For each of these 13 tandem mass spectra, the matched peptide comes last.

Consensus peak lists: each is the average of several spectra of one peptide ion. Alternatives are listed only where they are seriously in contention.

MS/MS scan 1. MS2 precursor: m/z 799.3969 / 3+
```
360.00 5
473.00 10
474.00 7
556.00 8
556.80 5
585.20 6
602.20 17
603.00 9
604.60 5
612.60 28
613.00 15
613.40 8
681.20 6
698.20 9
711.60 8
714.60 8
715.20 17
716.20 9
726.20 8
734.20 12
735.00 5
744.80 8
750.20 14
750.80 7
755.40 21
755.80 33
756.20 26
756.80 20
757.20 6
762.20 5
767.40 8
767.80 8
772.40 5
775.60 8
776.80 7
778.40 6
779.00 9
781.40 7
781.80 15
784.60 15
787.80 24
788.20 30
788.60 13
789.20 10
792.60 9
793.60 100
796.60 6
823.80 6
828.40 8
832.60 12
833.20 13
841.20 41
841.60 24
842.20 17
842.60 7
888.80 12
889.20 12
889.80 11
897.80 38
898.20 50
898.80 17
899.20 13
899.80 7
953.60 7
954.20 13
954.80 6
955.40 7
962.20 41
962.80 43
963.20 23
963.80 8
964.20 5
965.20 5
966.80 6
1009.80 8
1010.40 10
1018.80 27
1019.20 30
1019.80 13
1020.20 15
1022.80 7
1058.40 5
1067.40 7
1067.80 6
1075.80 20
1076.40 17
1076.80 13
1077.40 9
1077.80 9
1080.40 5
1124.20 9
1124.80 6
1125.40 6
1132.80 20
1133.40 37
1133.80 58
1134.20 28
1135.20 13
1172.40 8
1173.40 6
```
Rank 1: EENLNM[Oxidation]HQVLDQTLLELNNL
How sure: near certain
Calculated mass: 2395.1689 Da
Peak labels: 602.20 [y5] | 715.20 [y6] | 828.40 [y7] | 613.00 [b10 2+] | 841.20 [b14 2+] | 898.20 [b15 2+] | 962.80 [b16 2+] | 1019.20 [b17 2+] | 1076.40 [b18 2+] | 1133.40 [b19 2+] | 1124.20 [b19-H2O 2+] | 793.60 [precursor-H2O 3+] | 716.20 [y6 isotope]

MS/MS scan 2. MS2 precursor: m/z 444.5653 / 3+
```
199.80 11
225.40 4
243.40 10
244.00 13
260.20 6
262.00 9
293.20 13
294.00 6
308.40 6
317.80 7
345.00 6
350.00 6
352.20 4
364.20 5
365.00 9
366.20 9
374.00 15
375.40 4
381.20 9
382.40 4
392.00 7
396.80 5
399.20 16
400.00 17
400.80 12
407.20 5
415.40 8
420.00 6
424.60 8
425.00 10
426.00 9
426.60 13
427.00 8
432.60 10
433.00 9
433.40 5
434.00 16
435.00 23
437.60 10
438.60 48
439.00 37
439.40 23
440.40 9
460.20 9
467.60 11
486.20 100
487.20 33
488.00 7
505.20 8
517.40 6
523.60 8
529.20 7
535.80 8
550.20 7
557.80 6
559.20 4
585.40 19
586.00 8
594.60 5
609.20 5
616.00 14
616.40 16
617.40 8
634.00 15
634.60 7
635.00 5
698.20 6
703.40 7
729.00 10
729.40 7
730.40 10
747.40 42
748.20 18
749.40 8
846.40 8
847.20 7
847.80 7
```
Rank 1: Q[Gln->pyro-Glu]GNHITLVSHSR
How sure: near certain
Calculated mass: 1330.6742 Da
Peak labels: 262.00 [y2] | 399.20 [y3] | 486.20 [y4] | 585.40 [y5] | 293.20 [y5 2+] | 317.80 [b6 2+] | 747.40 [b7] | 846.40 [b8] | 535.80 [b10 2+] | 381.20 [y3-H2O] | 729.40 [b7-H2O] | 438.60 [precursor-H2O 3+] | 487.20 [y4 isotope]

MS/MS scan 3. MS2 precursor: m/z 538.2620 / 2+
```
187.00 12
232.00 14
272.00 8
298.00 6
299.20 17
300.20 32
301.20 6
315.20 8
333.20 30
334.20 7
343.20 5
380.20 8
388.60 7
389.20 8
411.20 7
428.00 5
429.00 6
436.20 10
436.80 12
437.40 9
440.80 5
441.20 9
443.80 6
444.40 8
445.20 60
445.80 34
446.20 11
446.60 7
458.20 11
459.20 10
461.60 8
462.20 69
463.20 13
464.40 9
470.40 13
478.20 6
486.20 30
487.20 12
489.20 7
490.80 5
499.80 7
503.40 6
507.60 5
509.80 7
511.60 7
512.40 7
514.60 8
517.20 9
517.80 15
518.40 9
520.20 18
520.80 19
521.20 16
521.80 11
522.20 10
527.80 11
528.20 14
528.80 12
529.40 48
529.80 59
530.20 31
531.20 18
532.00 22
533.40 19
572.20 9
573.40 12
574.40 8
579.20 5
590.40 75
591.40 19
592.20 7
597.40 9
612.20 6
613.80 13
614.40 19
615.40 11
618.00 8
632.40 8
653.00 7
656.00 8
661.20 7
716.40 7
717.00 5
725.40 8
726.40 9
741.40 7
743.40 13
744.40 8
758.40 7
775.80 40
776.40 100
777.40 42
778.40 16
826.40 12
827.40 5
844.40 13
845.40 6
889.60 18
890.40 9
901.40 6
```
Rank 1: GEIWQETGR
How sure: near certain
Calculated mass: 1074.5094 Da
Peak labels: 333.20 [y3] | 462.20 [y4] | 590.40 [y5] | 776.40 [y6] | 889.60 [y7] | 187.00 [b2] | 300.20 [b3] | 486.20 [b4] | 614.40 [b5] | 743.40 [b6] | 844.40 [b7] | 901.40 [b8] | 315.20 [y3-H2O] | 758.40 [y6-H2O] | 597.40 [b5-NH3] | 725.40 [b6-H2O] | 726.40 [b6-NH3] | 826.40 [b7-H2O] | 232.00 [y2 or y4 2+] | 445.20 [y7 2+ or y4-NH3] | 529.40 [precursor-H2O 2+] | 463.20 [y4 isotope] | 487.20 [b4 isotope] | 591.40 [y5 isotope] | 744.40 [b6 isotope] | 777.40 [y6 isotope] | 845.40 [b7 isotope] | 890.40 [y7 isotope]

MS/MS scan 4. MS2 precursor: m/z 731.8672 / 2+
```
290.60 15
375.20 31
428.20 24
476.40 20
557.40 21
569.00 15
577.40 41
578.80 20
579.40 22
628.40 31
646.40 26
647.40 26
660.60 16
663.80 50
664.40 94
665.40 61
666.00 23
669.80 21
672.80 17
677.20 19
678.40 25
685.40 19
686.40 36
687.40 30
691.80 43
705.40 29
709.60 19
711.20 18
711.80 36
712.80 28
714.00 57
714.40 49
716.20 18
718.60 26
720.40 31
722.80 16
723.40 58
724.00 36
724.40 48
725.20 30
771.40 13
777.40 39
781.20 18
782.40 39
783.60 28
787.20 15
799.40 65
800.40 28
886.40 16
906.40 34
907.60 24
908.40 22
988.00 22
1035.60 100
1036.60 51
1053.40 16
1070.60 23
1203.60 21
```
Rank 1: NEALEEISTTDLK
How sure: near certain
Calculated mass: 1461.7199 Da
Peak labels: 375.20 [y3] | 476.40 [y4] | 577.40 [y5] | 664.40 [y6] | 777.40 [y7] | 906.40 [y8] | 1035.60 [y9] | 428.20 [b4] | 557.40 [b5] | 686.40 [b6] | 799.40 [b7] | 886.40 [b8] | 1203.60 [b11] | 646.40 [y6-H2O] | 1070.60 [b10-H2O] | 722.80 [precursor-H2O 2+] | 800.40 [b7 isotope] | 907.60 [y8 isotope] | 1036.60 [y9 isotope]

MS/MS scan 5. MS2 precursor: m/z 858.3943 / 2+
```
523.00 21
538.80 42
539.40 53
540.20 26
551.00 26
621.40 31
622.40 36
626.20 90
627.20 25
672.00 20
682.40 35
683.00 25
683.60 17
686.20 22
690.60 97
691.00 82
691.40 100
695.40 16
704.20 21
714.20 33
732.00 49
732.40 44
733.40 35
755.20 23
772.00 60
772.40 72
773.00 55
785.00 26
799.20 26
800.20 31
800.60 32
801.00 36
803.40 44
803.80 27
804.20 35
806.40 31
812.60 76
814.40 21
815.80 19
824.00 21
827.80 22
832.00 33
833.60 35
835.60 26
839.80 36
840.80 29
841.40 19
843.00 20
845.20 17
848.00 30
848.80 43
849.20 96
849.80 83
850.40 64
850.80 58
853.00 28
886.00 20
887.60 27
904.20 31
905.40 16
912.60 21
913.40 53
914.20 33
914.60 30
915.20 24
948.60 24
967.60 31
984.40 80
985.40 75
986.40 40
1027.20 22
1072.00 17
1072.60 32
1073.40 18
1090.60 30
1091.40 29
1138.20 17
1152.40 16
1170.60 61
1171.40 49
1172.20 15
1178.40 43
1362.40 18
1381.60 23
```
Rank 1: GDYPLWATWSNSYR
How sure: near certain
Calculated mass: 1714.7740 Da
Peak labels: 539.40 [y4] | 626.20 [y5] | 812.60 [y6] | 913.40 [y7] | 984.40 [y8] | 1170.60 [y9] | 691.00 [y11 2+] | 772.40 [y12 2+] | 732.40 [b6] | 803.40 [b7] | 1090.60 [b9] | 704.20 [a6] | 849.20 [precursor-H2O 2+] | 627.20 [y5 isotope] | 1171.40 [y9 isotope]

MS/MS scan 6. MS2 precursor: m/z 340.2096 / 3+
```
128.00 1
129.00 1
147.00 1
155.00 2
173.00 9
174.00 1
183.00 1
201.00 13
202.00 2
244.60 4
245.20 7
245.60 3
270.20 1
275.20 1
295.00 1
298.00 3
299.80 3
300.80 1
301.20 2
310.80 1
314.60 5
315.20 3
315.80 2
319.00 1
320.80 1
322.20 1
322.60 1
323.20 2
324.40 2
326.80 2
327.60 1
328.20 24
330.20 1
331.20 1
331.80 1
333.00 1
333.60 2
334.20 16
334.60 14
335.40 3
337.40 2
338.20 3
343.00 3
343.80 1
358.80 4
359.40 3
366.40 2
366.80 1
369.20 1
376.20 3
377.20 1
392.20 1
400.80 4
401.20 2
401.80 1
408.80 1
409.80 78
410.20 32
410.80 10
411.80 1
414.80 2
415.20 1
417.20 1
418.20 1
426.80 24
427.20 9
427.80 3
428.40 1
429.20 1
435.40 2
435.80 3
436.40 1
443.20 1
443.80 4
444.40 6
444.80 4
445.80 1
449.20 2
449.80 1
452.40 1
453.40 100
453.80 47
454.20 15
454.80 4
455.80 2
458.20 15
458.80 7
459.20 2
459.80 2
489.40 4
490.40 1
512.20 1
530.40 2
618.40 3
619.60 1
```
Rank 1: ISSLEITKK
How sure: near certain
Calculated mass: 1017.6070 Da
Protein: Grifin (grifin, Q6DGJ1)
Location: 128-136
Peak labels: 376.20 [y3] | 245.20 [y4 2+] | 618.40 [y5] | 409.80 [y7 2+] | 453.40 [y8 2+] | 173.00 [a2] | 201.00 [b2 or b4 2+] | 334.20 [precursor-H2O 3+] | 619.60 [y5 isotope]

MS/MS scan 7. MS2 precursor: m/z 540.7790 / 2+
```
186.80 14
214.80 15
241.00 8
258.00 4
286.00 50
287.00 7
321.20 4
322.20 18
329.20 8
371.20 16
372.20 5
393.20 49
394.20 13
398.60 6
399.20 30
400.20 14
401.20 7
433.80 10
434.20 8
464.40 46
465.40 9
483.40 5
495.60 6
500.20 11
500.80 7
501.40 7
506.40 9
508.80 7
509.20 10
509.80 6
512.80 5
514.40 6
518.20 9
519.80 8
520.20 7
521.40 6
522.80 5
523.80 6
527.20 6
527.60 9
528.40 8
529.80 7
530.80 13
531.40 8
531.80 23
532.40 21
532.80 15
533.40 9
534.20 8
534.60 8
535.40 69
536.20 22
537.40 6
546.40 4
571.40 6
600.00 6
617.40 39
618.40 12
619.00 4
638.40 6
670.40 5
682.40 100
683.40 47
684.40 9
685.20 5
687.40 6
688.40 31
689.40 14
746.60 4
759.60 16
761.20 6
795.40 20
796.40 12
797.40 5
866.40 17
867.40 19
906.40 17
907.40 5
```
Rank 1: DVALFAAAM[Oxidation]R
How sure: near certain
Calculated mass: 1079.5434 Da
Protein: Acetoacetyl-CoA synthetase (aacs, A3QK15)
Location: 137-146
Peak labels: 322.20 [y2] | 393.20 [y3] | 464.40 [y4] | 535.40 [y5] | 682.40 [y6] | 795.40 [y7] | 866.40 [y8] | 433.80 [y8 2+] | 286.00 [b3] | 399.20 [b4] | 546.40 [b5] | 617.40 [b6] | 688.40 [b7] | 759.60 [b8] | 906.40 [b9] | 670.40 [b7-H2O] | 371.20 [a4] | 531.80 [precursor-H2O 2+] | 394.20 [y3 isotope] | 465.40 [y4 isotope] | 618.40 [b6 isotope] | 683.40 [y6 isotope] | 689.40 [b7 isotope] | 796.40 [y7 isotope] | 907.40 [b9 isotope]

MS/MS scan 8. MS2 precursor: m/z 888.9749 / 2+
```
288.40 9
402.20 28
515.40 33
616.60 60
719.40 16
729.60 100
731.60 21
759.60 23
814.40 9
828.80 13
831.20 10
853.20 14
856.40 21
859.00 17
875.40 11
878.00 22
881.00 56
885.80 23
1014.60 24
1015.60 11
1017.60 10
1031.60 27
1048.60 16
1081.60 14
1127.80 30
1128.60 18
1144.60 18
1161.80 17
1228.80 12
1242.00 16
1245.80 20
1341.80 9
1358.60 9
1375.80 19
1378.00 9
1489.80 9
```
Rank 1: FLM[Oxidation]QNNQGVLTLNIR
How sure: near certain
Calculated mass: 1775.9352 Da
Peak labels: 288.40 [y2] | 402.20 [y3] | 515.40 [y4] | 616.60 [y5] | 729.60 [y6] | 828.80 [y7] | 885.80 [y8] | 1127.80 [y10] | 1242.00 [y11] | 1048.60 [b9] | 1161.80 [b10] | 1375.80 [b12] | 1489.80 [b13] | 875.40 [b7-NH3] | 1031.60 [b9-NH3] | 1144.60 [b10-NH3] | 1245.80 [b11-NH3]

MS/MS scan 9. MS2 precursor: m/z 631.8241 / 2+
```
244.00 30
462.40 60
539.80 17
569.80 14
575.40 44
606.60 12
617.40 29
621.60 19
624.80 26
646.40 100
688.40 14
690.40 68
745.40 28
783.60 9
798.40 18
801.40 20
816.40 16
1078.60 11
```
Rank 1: LADM[Oxidation]AVAIESAR
How sure: near certain
Calculated mass: 1261.6336 Da
Peak labels: 462.40 [y4] | 575.40 [y5] | 646.40 [y6] | 745.40 [y7] | 816.40 [y8] | 1078.60 [y10] | 539.80 [y10 2+] | 617.40 [b6] | 688.40 [b7] | 801.40 [b8] | 783.60 [b8-H2O]

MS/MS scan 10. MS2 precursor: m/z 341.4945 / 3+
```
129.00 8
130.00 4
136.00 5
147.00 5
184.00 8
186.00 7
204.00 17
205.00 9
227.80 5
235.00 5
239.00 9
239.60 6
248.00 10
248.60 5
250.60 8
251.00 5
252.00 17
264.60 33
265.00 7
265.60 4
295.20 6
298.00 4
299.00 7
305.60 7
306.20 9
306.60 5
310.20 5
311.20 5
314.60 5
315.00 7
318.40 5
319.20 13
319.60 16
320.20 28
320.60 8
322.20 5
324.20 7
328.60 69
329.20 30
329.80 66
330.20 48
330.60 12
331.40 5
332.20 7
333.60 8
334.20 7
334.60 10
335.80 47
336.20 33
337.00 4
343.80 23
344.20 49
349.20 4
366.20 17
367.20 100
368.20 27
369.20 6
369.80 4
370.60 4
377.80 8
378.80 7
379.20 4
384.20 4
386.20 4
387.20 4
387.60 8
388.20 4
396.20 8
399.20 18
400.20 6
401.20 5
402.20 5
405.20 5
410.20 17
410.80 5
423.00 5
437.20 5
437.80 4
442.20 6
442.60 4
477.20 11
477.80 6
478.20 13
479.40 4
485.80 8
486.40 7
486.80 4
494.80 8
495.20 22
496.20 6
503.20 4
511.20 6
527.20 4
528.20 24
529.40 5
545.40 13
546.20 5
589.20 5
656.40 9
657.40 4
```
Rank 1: NHFEQYGK
How sure: near certain
Calculated mass: 1021.4617 Da
Peak labels: 147.00 [y1] | 204.00 [y2] | 367.20 [y3] | 495.20 [y4] | 248.00 [y4 2+] | 252.00 [b2] | 399.20 [b3] | 528.20 [b4] | 264.60 [b4 2+] | 328.60 [b5 2+] | 410.20 [b6 2+] | 478.20 [y4-NH3] | 319.60 [b5-H2O 2+] | 335.80 [precursor-H2O 3+] | 136.00 [imm. Y] | 368.20 [y3 isotope] | 400.20 [b3 isotope] | 479.40 [y4-NH3 isotope] | 496.20 [y4 isotope]

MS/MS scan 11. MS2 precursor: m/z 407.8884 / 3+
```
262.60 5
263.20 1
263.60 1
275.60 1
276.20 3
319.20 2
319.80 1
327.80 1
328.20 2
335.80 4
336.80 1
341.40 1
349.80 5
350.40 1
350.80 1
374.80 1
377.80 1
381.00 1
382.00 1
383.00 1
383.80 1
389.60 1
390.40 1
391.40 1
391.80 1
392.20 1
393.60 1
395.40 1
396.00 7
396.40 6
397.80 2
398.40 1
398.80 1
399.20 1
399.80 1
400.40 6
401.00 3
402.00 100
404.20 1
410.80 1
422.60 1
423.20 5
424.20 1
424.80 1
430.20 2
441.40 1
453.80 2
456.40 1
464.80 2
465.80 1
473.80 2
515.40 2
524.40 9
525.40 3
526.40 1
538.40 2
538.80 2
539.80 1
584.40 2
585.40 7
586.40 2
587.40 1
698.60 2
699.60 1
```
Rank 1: KVLDELTM[Oxidation]TR
How sure: near certain
Calculated mass: 1220.6435 Da
Peak labels: 276.20 [y2] | 423.20 [y3] | 319.20 [y5 2+] | 585.40 [b5] | 698.60 [b6] | 349.80 [b6 2+] | 400.40 [b7 2+] | 473.80 [b8 2+] | 524.40 [y4 or b9 2+] | 402.00 [precursor-H2O 3+] | 424.20 [y3 isotope] | 586.40 [b5 isotope] | 699.60 [b6 isotope]

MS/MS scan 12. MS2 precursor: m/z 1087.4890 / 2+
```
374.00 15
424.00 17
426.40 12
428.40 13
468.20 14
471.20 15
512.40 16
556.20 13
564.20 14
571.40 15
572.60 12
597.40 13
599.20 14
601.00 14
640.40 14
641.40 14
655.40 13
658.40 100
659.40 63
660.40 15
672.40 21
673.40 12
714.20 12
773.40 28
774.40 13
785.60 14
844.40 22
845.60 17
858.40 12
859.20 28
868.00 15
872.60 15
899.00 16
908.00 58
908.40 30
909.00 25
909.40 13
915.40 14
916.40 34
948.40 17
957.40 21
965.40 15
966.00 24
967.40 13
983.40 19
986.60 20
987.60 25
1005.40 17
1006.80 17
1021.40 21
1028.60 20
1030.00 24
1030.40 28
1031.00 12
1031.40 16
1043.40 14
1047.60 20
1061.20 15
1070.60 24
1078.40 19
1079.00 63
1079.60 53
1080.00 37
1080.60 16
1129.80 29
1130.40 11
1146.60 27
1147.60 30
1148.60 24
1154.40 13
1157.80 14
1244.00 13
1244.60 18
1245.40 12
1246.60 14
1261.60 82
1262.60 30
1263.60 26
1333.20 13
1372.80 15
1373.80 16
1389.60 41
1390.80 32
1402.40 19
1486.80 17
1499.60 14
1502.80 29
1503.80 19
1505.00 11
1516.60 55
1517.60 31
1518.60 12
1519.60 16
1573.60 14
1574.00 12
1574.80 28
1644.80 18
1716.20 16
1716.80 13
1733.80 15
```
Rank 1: DEDVAAALKDC[Carbamidomethyl]AAADSFNYK
How sure: near certain
Calculated mass: 2172.9634 Da
Protein: Parvalbumin-2 (pvalb2, Q9I8V0)
Location: 9-28
Peak labels: 571.40 [y4] | 658.40 [y5] | 773.40 [y6] | 844.40 [y7] | 915.40 [y8] | 986.60 [y9] | 1146.60 [y10] | 1261.60 [y11] | 1389.60 [y12] | 1502.80 [y13] | 1644.80 [y15] | 908.00 [y17 2+] | 1030.00 [y19 2+] | 672.40 [b7] | 1028.60 [b10] | 1516.60 [b15] | 640.40 [y5-H2O] | 1244.60 [y11-NH3] | 1733.80 [b17-NH3] | 774.40 [y6 isotope] | 1245.40 [y11-NH3 isotope] | 1262.60 [y11 isotope] | 1503.80 [y13 isotope] | 1517.60 [b15 isotope]

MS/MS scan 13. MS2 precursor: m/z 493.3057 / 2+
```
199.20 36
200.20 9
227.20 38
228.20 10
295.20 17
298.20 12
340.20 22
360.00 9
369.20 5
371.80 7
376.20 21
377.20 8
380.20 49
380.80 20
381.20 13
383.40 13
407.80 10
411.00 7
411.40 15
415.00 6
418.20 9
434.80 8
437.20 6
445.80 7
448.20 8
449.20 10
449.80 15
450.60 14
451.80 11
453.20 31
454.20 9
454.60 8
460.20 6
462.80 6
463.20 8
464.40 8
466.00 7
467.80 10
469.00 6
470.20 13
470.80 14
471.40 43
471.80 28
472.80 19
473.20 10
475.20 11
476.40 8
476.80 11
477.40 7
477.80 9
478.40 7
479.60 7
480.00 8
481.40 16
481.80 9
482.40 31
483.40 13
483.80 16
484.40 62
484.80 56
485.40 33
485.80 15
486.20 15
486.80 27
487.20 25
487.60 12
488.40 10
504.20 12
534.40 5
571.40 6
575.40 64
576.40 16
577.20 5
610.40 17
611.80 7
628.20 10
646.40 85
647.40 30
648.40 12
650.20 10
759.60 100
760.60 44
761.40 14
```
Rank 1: LLIAAQTQK
How sure: near certain
Calculated mass: 984.5968 Da
Protein: Erlin-2 (erlin2, A3QK16)
Location: 192-200
Peak labels: 376.20 [y3] | 575.40 [y5] | 646.40 [y6] | 759.60 [y7] | 380.20 [y7 2+] | 227.20 [b2] | 340.20 [b3] | 411.40 [b4] | 482.40 [b5] | 610.40 [b6] | 199.20 [a2] | 484.40 [precursor-H2O 2+] | 483.40 [b5 isotope] | 576.40 [y5 isotope] | 647.40 [y6 isotope] | 760.60 [y7 isotope]

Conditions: The sample was prepared from Danio rerio. Peptides were fragmented with CID. Expect fragment mass errors of up to 0.5 m/z.